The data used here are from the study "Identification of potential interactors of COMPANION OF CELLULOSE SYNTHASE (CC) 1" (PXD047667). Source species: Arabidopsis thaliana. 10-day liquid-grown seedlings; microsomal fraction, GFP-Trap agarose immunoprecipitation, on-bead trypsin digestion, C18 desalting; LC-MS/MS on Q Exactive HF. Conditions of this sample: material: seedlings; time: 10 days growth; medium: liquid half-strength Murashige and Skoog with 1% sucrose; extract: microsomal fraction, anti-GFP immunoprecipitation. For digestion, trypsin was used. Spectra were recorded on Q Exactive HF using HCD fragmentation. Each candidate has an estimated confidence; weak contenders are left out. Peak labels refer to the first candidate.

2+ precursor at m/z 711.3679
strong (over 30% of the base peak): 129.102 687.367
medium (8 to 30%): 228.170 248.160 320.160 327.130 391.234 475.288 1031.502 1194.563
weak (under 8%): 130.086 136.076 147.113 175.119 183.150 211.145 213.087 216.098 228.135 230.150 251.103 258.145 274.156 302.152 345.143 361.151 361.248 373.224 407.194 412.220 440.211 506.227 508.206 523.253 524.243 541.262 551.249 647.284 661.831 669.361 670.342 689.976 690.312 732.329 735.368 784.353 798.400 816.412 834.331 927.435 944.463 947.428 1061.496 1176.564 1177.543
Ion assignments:
| m/z | ion |
|---|---|
| 147.113 | y_1 |
| 248.160 | y_2 |
| 361.248 | y_3 |
| 475.288 | y_4 |
| 687.367 | y_6 |
| 816.412 | y_7 |
| 944.463 | y_8 |
| 1031.502 | y_9 |
| 1194.563 | y_10 |
| 661.831 | y_11^2+ |
| 228.170 | b_2 |
| 391.234 | b_3 |
| 735.368 | b_6 |
| 1061.496 | b_9 |
| 129.102 | y_1-H2O |
| 130.086 | y_1-NH3 |
| 230.150 | y_2-H2O |
| 669.361 | y_6-H2O |
| 670.342 | y_6-NH3 |
| 798.400 | y_7-H2O |
| 927.435 | y_8-NH3 |
| 1176.564 | y_10-H2O |
| 1177.543 | y_10-NH3 |
| 211.145 | b_2-NH3 |
| 373.224 | b_3-H2O |
| 213.087 | int PD |
| 216.098 | int SQ |
| 228.135 | int NI |
| 251.103 | int YS |
| 327.130 | int PDN |
| 345.143 | int SQE |
| 440.211 | int PDNI |
| 508.206 | int YSQE |
| 541.262 | int PDNIT |
| 136.076 | Y immonium |
Peptide candidates:
* VKYSQEPDNITK (confidence 0.99)
PTMs: none | Formula: C62H100N16O22 | Theoretical neutral mass: 1420.7198 Da | Error: +1.0 ppm | Matched intensity: 83% | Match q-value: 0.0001 | Measured neutral mass: 1420.721 Da | Order not shown by the fragments: P7-D8